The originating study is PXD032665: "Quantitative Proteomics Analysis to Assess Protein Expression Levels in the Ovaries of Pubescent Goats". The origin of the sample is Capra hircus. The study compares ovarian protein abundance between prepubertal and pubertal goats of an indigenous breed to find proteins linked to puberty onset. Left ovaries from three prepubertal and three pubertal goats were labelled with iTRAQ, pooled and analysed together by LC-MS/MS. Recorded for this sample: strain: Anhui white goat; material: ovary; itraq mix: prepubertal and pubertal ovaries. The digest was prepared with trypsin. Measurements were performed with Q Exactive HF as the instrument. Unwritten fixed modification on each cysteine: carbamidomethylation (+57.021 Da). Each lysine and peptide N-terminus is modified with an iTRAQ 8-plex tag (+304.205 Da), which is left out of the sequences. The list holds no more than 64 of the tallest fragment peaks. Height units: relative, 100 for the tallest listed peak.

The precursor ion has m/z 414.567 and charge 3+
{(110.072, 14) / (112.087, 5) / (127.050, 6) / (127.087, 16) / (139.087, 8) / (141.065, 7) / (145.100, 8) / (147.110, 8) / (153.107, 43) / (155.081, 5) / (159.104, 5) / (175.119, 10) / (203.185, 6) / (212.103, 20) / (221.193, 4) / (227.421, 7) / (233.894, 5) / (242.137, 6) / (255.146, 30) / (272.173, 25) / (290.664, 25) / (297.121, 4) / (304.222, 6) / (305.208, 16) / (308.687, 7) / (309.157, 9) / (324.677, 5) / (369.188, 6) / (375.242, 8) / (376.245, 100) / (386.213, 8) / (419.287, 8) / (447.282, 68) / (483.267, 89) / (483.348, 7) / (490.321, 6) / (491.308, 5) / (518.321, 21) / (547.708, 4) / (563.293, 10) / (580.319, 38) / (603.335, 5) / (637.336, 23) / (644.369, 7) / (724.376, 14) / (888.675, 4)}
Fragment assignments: 175.119 [y1]; 272.173 [y2]; 386.213 [y3]; 483.267 [y4]; 242.137 [y4++]; 580.319 [y5]; 290.664 [y5++]; 637.336 [y6]; 724.376 [y7]; 376.245 [b1]; 447.282 [b2]; 518.321 [b3]; 255.146 [y2-NH3]; 369.188 [y3-NH3]; 563.293 [y5-NH3]; 644.369 [b5-H2O]; 419.287 [a2]; 490.321 [a3]; 127.087 [GP-CO internal]; 155.081 [GP internal]; 212.103 [PN internal]; 309.157 [PPN internal]; 112.087 [immonium R-NH3]
Sequences that fit:
1) AAASGPPNPR, firm
Molecular formula: C46[13C]7H88N17[15N]O16
Share of listed intensity explained: 74%
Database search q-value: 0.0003
Organism: Capra hircus
Order not fixed by the main ion series: none